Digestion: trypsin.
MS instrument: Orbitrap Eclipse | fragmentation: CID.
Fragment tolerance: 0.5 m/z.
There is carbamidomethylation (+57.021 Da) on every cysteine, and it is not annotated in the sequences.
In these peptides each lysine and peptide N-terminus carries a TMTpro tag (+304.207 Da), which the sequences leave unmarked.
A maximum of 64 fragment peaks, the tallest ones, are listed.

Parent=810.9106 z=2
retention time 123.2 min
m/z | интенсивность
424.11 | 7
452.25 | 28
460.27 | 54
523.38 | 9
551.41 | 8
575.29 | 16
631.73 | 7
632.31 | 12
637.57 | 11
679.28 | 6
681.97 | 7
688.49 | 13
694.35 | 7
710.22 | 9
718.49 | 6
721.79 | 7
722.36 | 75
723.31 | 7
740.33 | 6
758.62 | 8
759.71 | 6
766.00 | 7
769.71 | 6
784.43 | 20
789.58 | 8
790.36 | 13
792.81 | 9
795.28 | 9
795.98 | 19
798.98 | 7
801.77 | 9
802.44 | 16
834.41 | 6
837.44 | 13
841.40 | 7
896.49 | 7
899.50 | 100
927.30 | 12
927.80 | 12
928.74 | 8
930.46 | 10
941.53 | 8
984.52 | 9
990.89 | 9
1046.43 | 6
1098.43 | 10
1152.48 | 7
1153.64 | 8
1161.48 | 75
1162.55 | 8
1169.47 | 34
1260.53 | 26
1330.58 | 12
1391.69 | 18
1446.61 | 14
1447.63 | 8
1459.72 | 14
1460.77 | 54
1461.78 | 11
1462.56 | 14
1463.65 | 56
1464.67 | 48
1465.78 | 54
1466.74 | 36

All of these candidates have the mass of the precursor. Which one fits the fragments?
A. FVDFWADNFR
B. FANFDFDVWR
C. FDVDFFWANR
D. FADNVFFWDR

Option B.

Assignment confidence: secure, 99%
What each peak is:
460.27	y3
575.29	y4
722.36	y5
837.44	y6
984.52	y7
1098.43	y8
1169.47	y9
452.25	b1
523.38	b2
784.43	b4
899.50	b5
1046.43	b6
1161.48	b7
1260.53	b8
1446.61	b9
1152.48	y9-17
801.77	p-18^2+
723.31	y5 isotope
1162.55	b7 isotope
1447.63	b9 isotope